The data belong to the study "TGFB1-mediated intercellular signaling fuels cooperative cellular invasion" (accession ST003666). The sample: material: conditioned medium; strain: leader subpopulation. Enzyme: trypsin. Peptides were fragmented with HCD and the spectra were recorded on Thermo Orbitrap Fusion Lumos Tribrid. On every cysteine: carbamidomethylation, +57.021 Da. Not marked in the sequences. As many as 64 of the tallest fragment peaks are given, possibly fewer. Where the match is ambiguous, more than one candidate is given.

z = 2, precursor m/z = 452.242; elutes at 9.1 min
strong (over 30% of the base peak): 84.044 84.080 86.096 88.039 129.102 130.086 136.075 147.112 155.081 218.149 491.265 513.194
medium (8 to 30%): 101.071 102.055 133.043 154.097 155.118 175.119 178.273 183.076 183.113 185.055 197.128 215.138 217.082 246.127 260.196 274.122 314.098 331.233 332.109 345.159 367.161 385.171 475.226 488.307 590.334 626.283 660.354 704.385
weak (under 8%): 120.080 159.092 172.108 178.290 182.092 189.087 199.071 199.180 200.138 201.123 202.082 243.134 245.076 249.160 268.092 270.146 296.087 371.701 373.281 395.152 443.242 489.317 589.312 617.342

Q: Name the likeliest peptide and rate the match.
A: QASEDLLK
Certainty: 0.95

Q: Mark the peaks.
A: 84.04 E-H2O immonium | 84.08 K-NH3 immonium | 86.10 L/I immonium | 88.04 D immonium | 101.07 a1 | 102.06 E immonium | 129.10 y1-H2O | 130.09 y1-NH3 | 147.11 y1 | 172.11 a2 | 182.09 b2-H2O | 183.08 b2-NH3 | 260.20 y2 | 314.10 SED-H2O internal | 332.11 SED internal | 373.28 y3 | 443.24 prec-H2O²⁺ | 488.31 y4 | 513.19 b5-H2O | 626.28 b6-H2O | 704.39 y6

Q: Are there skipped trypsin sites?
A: None present.

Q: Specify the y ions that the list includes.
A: y1, y2, y3, y4 and y6.

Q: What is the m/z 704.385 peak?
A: The signal at m/z 704.385 corresponds to y6, namely the last 6 residues (SEDLLK), charge 1+.